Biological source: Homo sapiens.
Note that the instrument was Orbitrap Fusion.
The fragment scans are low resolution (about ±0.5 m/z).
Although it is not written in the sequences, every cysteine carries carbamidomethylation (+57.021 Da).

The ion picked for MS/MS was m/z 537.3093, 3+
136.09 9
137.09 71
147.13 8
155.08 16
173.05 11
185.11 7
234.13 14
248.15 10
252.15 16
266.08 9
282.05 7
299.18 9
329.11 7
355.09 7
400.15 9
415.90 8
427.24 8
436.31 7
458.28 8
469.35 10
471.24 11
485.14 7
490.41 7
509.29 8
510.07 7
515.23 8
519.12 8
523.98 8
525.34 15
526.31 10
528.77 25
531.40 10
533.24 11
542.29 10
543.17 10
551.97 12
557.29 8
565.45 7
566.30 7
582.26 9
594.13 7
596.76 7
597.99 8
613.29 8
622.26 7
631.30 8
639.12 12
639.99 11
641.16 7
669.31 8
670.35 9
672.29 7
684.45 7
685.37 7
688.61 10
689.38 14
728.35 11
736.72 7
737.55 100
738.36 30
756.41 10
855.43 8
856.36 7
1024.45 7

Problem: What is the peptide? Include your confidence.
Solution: K[Label:13C(6)15N(2)]PVSR[Label:13C(6)15N(4)]PATAAAAAAGSR[Label:13C(6)15N(4)] (confident)

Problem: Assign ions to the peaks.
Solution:
mz,ion
185.11,y(1)
234.13,b(2)
329.11,y(3)
400.15,y(4)
471.24,y(5)
490.41,b(10)-H2O++
525.34,y(6)-NH3
531.40,parent-H2O+++
542.29,y(6)
613.29,y(7)
670.35,b(15)++
684.45,y(8)
689.38,y(15)++
737.55,y(16)++
855.43,b(8)
1024.45,y(12)

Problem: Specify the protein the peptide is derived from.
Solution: ATP-dependent RNA helicase DHX29 (DHX29, Q7Z478), residues 40 to 56.

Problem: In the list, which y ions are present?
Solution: y1, y3, y4, y5, y6, y7, y8, y12, y15 and y16.

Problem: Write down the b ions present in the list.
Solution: b2, b8 and b15.

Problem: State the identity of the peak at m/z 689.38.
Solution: That peak, m/z 689.38, is y(15)++: the last 15 residues (VSRPATAAAAAAGSR), charge 2+.